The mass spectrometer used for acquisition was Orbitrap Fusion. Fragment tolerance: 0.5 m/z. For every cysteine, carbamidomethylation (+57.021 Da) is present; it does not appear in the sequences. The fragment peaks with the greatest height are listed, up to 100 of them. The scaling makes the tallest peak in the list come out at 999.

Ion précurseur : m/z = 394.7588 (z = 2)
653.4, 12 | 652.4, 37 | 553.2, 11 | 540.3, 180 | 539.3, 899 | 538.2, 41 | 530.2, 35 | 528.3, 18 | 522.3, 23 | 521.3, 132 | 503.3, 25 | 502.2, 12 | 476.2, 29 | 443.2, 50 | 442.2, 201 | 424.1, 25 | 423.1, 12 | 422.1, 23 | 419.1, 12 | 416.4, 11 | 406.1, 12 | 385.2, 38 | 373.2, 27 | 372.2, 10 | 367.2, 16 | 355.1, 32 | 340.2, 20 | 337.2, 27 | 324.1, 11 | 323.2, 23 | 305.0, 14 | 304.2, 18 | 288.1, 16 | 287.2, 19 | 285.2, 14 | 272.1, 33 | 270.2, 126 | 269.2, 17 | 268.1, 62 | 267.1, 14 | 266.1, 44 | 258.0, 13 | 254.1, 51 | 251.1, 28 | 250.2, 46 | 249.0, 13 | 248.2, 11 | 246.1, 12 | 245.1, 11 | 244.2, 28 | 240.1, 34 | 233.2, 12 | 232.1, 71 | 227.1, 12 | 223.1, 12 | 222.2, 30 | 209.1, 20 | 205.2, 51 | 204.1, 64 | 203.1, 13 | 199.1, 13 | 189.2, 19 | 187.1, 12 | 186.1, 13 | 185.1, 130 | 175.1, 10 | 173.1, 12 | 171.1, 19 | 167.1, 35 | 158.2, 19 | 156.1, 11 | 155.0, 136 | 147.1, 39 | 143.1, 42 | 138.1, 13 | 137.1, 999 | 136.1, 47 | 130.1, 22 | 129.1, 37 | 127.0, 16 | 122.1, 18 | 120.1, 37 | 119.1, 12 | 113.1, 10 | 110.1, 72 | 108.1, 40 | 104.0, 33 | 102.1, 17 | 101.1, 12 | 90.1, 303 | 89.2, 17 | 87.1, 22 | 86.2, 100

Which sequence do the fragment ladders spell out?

In neutral form, the 2+ precursor at m/z 394.7588 has a mass of 787.503 Da.

y ladder as read from the C-terminus, with water plus a proton (19.018) as the base:
y ion 185.1: +166.1 = a gap that this step does not resolve
y ion 272.1: +87.0 = S
y ion 385.2: +113.1 = L/I
y ion 442.2: +57.0 = G
y ion 539.3: +97.1 = P
y ion 652.4: +113.1 = L/I
End of the y ladder to MH+: 136.1 = a gap that this step does not resolve

So far the sequence reads <gap 136.1>LPGLS<gap 166.1>, with masses in place of the unread parts. L is written for L/I.

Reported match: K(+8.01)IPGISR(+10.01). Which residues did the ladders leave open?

136.1 = K(+8.01) (calculated 136.109)
166.1 = R(+10.01) (calculated 166.109)
Calculated mass 787.503 Da; observed 787.503 Da.

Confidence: 99%
Peak identities:
mz,ion
539.3,y5
442.2,y4
540.3,y5 isotope
521.3,y5-18
185.1,y1
270.2,y5(2+)
86.2,imm(L/I)
232.1,b2-18
254.1,y2-18
443.2,y4 isotope
250.2,b2
385.2,y3
652.4,y6
167.1,y1-18
272.1,y2
222.2,a2
424.1,y4-18
653.4,y6 isotope